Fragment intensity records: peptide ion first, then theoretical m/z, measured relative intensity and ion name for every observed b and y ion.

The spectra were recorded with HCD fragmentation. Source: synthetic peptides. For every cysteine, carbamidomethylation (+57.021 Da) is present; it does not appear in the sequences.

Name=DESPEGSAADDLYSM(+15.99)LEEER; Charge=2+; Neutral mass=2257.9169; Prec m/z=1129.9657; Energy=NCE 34
MZ;Abund;ion
175.119;999;y1
245.077;143;b2
304.162;209;y2
433.204;201;y3
562.247;272;y4
675.331;144;y5
909.398;156;y7
1072.452;163;y19^2
1072.462;163;y8
1185.546;166;y9
1300.573;162;y10
1486.637;173;y12

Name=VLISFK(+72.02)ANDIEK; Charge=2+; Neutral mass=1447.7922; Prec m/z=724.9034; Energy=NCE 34
MZ;Abund;ion
147.113;262;y1
213.160;999;b2
276.155;87;y2
326.244;53;b3
389.239;71;y3
413.276;43;b4
504.266;141;y4
518.769;115;y8^2
618.309;185;y5
689.346;531;y6
889.463;459;y7
1036.531;359;y8
1123.563;960;y9
1236.647;357;y10

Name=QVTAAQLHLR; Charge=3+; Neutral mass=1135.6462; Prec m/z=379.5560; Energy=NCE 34
MZ;Abund;ion
175.119;999;y1
213.135;233;y3^2
228.134;44;b2
269.677;54;y4^2
288.203;606;y2
333.706;41;y5^2
369.224;221;y6^2
404.743;87;y7^2
425.262;778;y3
538.346;735;y4
666.405;382;y5
737.442;557;y6
808.479;134;y7
909.526;30;y8